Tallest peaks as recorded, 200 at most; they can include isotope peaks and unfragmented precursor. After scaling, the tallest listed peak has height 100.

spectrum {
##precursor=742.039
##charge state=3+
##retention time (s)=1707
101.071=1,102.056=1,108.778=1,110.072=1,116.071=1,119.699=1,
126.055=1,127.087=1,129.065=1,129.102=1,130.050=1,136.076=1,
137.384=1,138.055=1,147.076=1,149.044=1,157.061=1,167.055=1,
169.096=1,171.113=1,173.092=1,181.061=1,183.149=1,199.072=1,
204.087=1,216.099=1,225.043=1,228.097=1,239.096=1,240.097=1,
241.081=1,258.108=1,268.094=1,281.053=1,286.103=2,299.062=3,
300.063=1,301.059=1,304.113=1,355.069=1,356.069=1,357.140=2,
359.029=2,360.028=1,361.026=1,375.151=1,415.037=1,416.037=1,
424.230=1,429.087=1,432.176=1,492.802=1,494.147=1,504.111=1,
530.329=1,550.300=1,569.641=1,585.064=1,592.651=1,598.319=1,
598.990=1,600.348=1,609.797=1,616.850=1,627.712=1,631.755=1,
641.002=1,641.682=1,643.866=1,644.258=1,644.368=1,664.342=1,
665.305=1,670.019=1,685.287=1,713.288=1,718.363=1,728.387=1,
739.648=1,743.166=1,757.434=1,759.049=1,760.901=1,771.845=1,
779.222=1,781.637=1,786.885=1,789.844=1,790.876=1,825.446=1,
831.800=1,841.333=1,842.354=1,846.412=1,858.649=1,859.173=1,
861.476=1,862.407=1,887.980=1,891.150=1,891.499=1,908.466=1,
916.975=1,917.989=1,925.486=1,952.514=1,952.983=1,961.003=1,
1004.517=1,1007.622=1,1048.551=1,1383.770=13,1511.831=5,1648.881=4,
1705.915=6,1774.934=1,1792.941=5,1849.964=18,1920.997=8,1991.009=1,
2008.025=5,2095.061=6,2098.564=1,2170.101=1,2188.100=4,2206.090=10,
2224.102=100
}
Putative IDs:
- (+42.01)-SSSAGSGHQPSQSRAIPTRTVA [probable, 90%]
Modifications: acetylation on the N-terminus
Chemical formula: C90H150N32O34
Protein's organism: Homo sapiens
Observed mass: 2223.095 Da
Residues whose order the peaks leave open: Q12-S13, R14-I16, P17-A22
Peak assignments: 101.07 is Q immonium; 102.06 is a1; 110.07 is H immonium; 130.05 is b1; 171.11 is y2-18; 199.07 is b2-18; 216.10 is int(SAG); 286.10 is b3-18; 304.11 is b3; 357.14 is b8(2+); 375.15 is b4; 432.18 is b5; 492.80 is y9(2+); 600.35 is y11(2+); 641.00 is y19(3+); 643.87 is y12(2+); 644.37 is y6; 670.02 is y20(3+); 685.29 is a8; 713.29 is b8; 790.88 is b16(2+); 841.33 is b9; 887.98 is y17-18(2+); 916.98 is y18-17(2+); 925.49 is y18(2+); 961.00 is y19(2+); 1004.52 is y20(2+); 1383.77 is y13; 1511.83 is y14; 1648.88 is y15; 1705.92 is y16; 1774.93 is y17-18; 1792.94 is y17; 1849.96 is y18; 1921.00 is y19; 1991.01 is y20-17; 2008.03 is y20; 2095.06 is y21; 2224.10 is prec

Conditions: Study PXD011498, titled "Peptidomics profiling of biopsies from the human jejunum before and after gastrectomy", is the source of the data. Taxon: Homo sapiens. Sample details: material: jejunum biopsy tissue; extract: peptides, guanidine HCl homogenate, acetonitrile precipitation, HLB solid phase extraction, reduced and alkylated. The peptides were not produced by a protease digestion step. For these measurements the instrument was Q Exactive.